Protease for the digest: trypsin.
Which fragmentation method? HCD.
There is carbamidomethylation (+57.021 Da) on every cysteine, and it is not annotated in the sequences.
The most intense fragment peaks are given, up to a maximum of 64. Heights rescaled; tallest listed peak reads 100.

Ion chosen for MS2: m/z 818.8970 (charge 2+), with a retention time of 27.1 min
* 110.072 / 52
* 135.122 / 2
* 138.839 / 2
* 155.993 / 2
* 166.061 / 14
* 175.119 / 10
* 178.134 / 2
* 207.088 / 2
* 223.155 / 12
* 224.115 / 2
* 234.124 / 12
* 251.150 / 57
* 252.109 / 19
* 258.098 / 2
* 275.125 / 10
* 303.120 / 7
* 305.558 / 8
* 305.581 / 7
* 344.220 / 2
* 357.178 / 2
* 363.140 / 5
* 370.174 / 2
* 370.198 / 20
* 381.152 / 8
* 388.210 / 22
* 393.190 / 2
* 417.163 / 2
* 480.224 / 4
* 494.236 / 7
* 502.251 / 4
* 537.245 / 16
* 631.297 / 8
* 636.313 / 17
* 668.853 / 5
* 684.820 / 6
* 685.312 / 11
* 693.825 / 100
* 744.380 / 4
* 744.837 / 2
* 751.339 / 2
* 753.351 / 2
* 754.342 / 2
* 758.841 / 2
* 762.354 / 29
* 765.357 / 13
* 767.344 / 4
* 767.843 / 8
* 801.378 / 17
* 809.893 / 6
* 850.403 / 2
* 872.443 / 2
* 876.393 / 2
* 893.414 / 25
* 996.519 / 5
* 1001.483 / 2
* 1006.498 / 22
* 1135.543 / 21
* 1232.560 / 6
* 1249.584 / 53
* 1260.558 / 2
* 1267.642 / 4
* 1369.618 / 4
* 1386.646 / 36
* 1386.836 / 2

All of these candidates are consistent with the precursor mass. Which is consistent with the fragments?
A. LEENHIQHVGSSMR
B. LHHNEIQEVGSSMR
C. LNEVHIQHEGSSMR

LHHNEIQEVGSSMR, listed as B.

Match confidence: 99%
Fragment ions:
m/z 175.119: y1
m/z 393.190: y3
m/z 480.224: y4
m/z 537.245: y5
m/z 636.313: y6
m/z 765.357: y7
m/z 893.414: y8
m/z 1006.498: y9
m/z 1135.543: y10
m/z 1249.584: y11
m/z 1386.646: y12
m/z 693.825: y12^2+
m/z 762.354: y13^2+
m/z 251.150: b2
m/z 388.210: b3
m/z 502.251: b4
m/z 631.297: b5
m/z 744.380: b6
m/z 872.443: b7
m/z 1001.483: b8
m/z 876.393: y8-NH3
m/z 1232.560: y11-NH3
m/z 1369.618: y12-NH3
m/z 684.820: y12-H2O^2+
m/z 685.312: y12-NH3^2+
m/z 753.351: y13-H2O^2+
m/z 370.198: b3-H2O
m/z 223.155: a2
m/z 809.893: parent-H2O^2+
m/z 224.115: int HN-CO
m/z 252.109: int HN
m/z 275.125: int HH
m/z 357.178: int NEI
m/z 363.140: int HNE-H2O
m/z 381.152: int HNE
m/z 494.236: int HNEI
m/z 110.072: immonium H